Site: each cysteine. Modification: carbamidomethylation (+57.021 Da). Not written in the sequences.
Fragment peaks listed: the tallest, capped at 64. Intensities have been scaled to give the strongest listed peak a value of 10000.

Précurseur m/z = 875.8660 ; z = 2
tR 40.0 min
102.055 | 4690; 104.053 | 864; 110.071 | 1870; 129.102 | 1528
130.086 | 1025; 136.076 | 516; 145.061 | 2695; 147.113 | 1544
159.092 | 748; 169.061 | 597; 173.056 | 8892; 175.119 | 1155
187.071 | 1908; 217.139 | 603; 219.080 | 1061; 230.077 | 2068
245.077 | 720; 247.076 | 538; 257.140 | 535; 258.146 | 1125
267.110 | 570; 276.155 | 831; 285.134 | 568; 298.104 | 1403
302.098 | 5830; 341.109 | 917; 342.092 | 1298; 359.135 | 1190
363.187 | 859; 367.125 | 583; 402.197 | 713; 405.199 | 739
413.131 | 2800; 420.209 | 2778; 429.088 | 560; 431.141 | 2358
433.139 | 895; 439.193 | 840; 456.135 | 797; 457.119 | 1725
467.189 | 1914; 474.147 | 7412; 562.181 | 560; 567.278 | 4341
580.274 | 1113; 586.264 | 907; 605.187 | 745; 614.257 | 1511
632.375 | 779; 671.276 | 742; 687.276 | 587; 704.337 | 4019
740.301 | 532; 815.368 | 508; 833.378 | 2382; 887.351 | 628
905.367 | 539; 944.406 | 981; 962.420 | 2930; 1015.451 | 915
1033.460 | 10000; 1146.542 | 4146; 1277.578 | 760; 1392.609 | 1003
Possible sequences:
* [+43.0058]-EGEDMIAEEHFGSEK [99%]
Modified residues: carbamylation on the N-terminus
Organism: Homo sapiens
Neutral mass: 1749.717 Da
What each peak is: imm. E 102.055; imm. M 104.053; imm. H 110.071; y1-18 129.102; y1-17 130.086; a1 145.061; y1 147.113; int GE-18 169.061; b1 173.056; int GE 187.071; int DM-28 219.080; b2 230.077; int ED 245.077; int DM 247.076; int HF-28 257.140; y2-18 258.146; int EH 267.110; y2 276.155; int HF 285.134; int GED 302.098; b3-18 341.109; y3 363.187; y4-18 402.197; y4 420.209; int GEDM 433.139; b4-18 456.135; int AEEH 467.189; b4 474.147; y5 567.278; b5 605.187; y6 704.337; y7-18 815.368; y7 833.378; y8-18 944.406; y8 962.420; y9-18 1015.451; y9 1033.460; y10 1146.542; y11 1277.578; y12 1392.609

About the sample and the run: The sample originates from Homo sapiens. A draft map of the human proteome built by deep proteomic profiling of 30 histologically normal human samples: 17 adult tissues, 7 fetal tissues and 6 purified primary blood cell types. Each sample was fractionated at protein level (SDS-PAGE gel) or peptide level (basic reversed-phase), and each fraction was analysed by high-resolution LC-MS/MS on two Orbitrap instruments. Conditions of this sample: clinical group: histologically normal; time: adult; material: adrenal gland; extract: basic reversed-phase peptide fractionation; method: basic reversed-phase fractionation, LTQ Orbitrap Velos; fraction: 30. Digest: trypsin. How were the ions fragmented? By HCD.